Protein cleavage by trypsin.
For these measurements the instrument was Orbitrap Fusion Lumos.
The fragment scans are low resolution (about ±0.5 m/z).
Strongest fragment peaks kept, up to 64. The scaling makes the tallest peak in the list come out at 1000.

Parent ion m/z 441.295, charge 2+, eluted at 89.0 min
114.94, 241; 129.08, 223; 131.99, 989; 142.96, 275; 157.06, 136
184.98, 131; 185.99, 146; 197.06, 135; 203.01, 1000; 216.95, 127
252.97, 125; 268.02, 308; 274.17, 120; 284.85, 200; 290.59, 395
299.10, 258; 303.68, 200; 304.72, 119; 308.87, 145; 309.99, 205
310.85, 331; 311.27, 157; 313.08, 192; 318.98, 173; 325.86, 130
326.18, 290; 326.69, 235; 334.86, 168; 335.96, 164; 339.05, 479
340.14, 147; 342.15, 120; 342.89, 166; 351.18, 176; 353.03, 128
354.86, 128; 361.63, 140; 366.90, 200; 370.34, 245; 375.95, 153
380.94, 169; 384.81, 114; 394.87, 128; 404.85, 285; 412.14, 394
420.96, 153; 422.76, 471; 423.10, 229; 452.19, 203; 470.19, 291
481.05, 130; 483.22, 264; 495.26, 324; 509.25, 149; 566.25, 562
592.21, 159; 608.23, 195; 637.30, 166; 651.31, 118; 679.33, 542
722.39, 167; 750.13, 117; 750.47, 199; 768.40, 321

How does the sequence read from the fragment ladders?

The uncharged mass of the precursor at m/z 441.295 (2+) is 880.575 Da.

Here is the y series, read from the C-terminus and starting from water plus a proton (19.018):
y1 131.99: +112.97 = L/I
y2 203.01: +71.02 = A
y3 274.17: +71.16 = A
y5 470.19: +196.02 = a gap that fits P + V (order open)
y? 768.40: +298.21 = a stretch of undetermined residues
Intact peptide (MH+) less the final y ion: 113.18 = L/I

The b series is read from the N-terminus and starts from a proton (1.007):
b? 299.10: +298.09 = a stretch of undetermined residues
b? 412.14: +113.04 = L/I
b? 509.25: +97.11 = P
b? 608.23: +98.98 = V
b? 679.33: +71.10 = A
b? 750.47: +71.14 = A
Whole peptide (MH+, less water) minus the last b ion: 113.10 = L/I

Given the precursor mass, the b ion at 299.10 and the y ion at 768.40 break bonds that are 184.91 apart: a gap that fits A + N, or G + K/Q (order open)

Putting the steps together: L<gap 184.91>LPVAAL. This is not a full sequence. Each L may be isoleucine.

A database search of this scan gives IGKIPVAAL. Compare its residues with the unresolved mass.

184.91 = GK (calculated 185.116)
Its calculated mass is 880.575 Da, and the precursor gives 880.575.

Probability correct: 0.99
Fragment matches: 131.99 [y1], 142.96 [a2], 184.98 [y2-H2O], 203.01 [y2], 274.17 [y3], 299.10 [b3], 384.81 [y8^2], 412.14 [b4], 470.19 [y5], 509.25 [b5], 608.23 [b6], 679.33 [b7], 750.47 [b8], 768.40 [y8]